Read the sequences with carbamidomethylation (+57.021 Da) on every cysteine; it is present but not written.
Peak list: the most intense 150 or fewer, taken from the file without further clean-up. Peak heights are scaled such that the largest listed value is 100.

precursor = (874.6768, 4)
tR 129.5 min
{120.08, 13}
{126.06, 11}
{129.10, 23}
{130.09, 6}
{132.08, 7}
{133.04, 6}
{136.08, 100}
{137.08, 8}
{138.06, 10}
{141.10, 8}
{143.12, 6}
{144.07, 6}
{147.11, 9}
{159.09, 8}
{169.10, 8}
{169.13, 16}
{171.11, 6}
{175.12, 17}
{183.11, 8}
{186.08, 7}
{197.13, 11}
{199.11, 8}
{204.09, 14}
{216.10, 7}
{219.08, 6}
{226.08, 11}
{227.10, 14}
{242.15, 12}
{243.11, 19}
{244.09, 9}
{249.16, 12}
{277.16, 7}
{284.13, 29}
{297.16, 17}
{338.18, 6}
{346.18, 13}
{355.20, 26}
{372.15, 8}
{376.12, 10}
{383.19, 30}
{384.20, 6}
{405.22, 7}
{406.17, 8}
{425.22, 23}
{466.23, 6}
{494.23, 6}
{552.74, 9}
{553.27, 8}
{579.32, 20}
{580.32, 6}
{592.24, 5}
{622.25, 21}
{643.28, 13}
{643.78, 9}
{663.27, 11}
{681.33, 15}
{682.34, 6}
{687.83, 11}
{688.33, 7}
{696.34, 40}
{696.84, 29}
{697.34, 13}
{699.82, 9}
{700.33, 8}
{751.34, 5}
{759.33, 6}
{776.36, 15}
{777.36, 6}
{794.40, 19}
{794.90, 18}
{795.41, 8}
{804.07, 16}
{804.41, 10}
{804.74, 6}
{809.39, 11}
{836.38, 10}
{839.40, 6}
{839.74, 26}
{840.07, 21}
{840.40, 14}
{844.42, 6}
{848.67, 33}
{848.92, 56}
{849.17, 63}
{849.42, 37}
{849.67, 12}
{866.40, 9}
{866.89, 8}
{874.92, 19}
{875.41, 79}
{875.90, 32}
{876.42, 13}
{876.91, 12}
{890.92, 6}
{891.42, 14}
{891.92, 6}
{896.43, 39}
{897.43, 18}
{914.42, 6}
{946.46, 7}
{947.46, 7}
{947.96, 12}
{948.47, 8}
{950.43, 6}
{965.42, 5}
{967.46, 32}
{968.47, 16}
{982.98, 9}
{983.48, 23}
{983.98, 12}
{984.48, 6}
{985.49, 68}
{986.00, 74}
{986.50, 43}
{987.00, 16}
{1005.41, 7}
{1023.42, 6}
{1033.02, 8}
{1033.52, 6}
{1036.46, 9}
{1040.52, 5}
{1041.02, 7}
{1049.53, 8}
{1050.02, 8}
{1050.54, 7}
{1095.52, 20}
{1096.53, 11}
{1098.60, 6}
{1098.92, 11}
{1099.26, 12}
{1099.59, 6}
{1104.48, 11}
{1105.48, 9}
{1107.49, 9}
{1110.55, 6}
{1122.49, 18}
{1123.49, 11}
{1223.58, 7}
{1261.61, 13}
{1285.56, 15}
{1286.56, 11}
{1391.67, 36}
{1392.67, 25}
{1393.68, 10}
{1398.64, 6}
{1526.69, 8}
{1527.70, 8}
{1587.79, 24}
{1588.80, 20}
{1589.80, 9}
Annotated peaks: {"175.12": "y1", "338.18": "y2", "425.22": "y3", "553.27": "y4", "681.33": "y5", "809.39": "y6", "896.43": "y7", "967.46": "y8", "1095.52": "y9", "1223.58": "y10", "1391.67": "y12", "696.34": "y12(2+)", "1587.79": "y14", "794.40": "y14(2+)", "985.49": "y18(2+)", "1049.53": "y19(2+)", "243.11": "b2", "406.17": "b3", "592.24": "b5", "663.27": "b6", "776.36": "b7", "1023.42": "b9", "1122.49": "b10", "1285.56": "b11", "1398.64": "b12", "1526.69": "b13", "687.83": "y12-NH3(2+)", "1040.52": "y19-H2O(2+)", "226.08": "b2-NH3", "759.33": "b7-NH3", "1005.41": "b9-H2O", "1104.48": "b10-H2O", "141.10": "int. PA-CO", "169.10": "int. PA", "169.13": "int. VP-CO", "197.13": "int. VP", "199.11": "int. PE-CO", "216.10": "int. SQ", "227.10": "int. PE", "242.15": "int. IQ", "249.16": "int. YI-CO", "277.16": "int. YI", "284.13": "int. PEG", "297.16": "int. PAQ", "383.19": "int. PEGV", "405.22": "int. YIQ", "579.32": "int. PEGVPV", "133.04": "C(cam) immonium", "136.08": "Y immonium", "137.08": "Y immonium 13C", "384.20": "int. PEGV 13C", "580.32": "int. PEGVPV 13C", "682.34": "y5 13C", "688.33": "y12-NH3(2+) 13C", "696.84": "y12(2+) 13C", "697.34": "y12(2+) 13C2", "777.36": "b7 13C", "794.90": "y14(2+) 13C", "795.41": "y14(2+) 13C2", "897.43": "y7 13C", "968.47": "y8 13C", "986.00": "y18(2+) 13C", "986.50": "y18(2+) 13C2", "987.00": "y18(2+) 13C3", "1041.02": "y19-H2O(2+) 13C", "1050.02": "y19(2+) 13C", "1096.53": "y9 13C", "1105.48": "b10-H2O 13C", "1123.49": "b10 13C", "1286.56": "b11 13C", "1392.67": "y12 13C", "1393.68": "y12 13C2", "1527.70": "b13 13C", "1588.80": "y14 13C", "1589.80": "y14 13C2"}
Peptide: NQYGEAICSVYIQPEGVPVPAQQASQQQSYR [confident, 99%]
Modifications: only the fixed ones
Formula: C151H231N43O51S
Monoisotopic mass: 3494.6525 Da
Share of listed intensity explained: 55%
Backbone bonds with an ion: 22 of 30
Measured neutral mass: 3494.678 Da

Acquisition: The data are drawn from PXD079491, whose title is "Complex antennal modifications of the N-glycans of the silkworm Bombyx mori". The sample was prepared from Bombyx mori. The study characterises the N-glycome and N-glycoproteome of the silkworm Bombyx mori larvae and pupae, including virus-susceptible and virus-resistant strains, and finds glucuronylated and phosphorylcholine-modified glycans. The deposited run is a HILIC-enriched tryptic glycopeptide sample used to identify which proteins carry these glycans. Recorded for this sample: extract: HILIC glycopeptide enrichment, trypsin in-solution digest. The digest was prepared with trypsin. These are HCD spectra acquired on Q Exactive HF.